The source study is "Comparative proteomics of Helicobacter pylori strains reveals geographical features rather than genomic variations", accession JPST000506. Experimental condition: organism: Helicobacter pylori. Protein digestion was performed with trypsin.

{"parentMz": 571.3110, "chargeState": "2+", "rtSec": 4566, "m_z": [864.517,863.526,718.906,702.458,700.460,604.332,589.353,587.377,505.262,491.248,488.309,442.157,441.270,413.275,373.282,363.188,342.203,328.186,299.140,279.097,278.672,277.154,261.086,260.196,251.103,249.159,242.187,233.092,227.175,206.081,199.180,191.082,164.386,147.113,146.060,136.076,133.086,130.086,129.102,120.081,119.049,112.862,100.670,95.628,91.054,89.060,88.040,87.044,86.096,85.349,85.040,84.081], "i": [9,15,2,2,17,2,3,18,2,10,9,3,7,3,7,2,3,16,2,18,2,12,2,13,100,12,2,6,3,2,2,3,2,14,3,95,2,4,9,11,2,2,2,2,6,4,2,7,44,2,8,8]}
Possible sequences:
* DYYLVDILK (prob. 99%)
Monoisotopic mass: 1140.6067 Da | Share of listed intensity explained: 83% | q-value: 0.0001 | Order not shown by the fragments: D1-Y2
Explained peaks: 84.08 -> K-NH3 immonium, 86.10 -> L/I immonium, 88.04 -> a1, 129.10 -> y1-H2O, 130.09 -> y1-NH3, 136.08 -> Y immonium, 147.11 -> y1, 199.18 -> internal IL-CO, 227.18 -> internal IL, 242.19 -> y2-H2O, 249.16 -> internal YL-CO, 251.10 -> a2, 260.20 -> y2, 261.09 -> b2-H2O, 277.15 -> internal YL, 279.10 -> b2, 328.19 -> internal LVD, 342.20 -> internal DIL, 373.28 -> y3, 441.27 -> internal LVDI, 442.16 -> b3, 488.31 -> y4, 491.25 -> internal YLVD, 587.38 -> y5, 700.46 -> y6, 863.53 -> y7